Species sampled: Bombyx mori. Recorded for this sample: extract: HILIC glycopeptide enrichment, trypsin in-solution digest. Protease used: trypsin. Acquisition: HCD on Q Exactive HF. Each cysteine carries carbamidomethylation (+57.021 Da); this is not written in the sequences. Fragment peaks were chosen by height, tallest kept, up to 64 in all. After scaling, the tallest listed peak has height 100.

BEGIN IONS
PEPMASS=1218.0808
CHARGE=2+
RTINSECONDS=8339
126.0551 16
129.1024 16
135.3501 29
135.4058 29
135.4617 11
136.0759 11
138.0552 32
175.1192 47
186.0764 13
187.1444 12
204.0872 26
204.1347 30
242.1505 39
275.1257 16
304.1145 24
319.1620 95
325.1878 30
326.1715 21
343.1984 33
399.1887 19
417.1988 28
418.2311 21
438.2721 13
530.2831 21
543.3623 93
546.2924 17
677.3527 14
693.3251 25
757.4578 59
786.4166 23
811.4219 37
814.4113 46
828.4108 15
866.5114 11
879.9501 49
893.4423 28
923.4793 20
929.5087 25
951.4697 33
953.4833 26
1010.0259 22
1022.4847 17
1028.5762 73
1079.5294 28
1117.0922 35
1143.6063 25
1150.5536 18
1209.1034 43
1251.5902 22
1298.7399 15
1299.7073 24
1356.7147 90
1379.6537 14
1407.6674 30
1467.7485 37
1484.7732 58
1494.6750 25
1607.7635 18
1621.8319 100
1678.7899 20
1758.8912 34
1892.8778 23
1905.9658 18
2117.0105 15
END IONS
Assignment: IQTIENELDQTQESLM[Oxidation]QVN[Deamidated]GK
Conf.: 0.99
Other contenders: -
Modified residues: oxidation on M16 and deamidation on N19 | Molecular formula: C100H167N27O41S | Theoretical neutral mass: 2434.1533 Da | Matched intensity: 27% | Cleavages seen: 14 of 20
Explained peaks: 319.1620 is y3; 242.1505 is b2; 343.1984 is b3; 204.1347 is y2; 325.1878 is b3-18; 893.4423 is y8; 693.3251 is y6; 1494.6750 is y13; 1251.5902 is y11; 418.2311 is y4; 326.1715 is b3-17; 923.4793 is b8-18; 1607.7635 is y14; 1150.5536 is y10; 546.2924 is y5; 1022.4847 is y9; 129.1024 is y1-18; 2117.0105 is b18; 828.4108 is b7; 1379.6537 is y12; 438.2721 is b4-18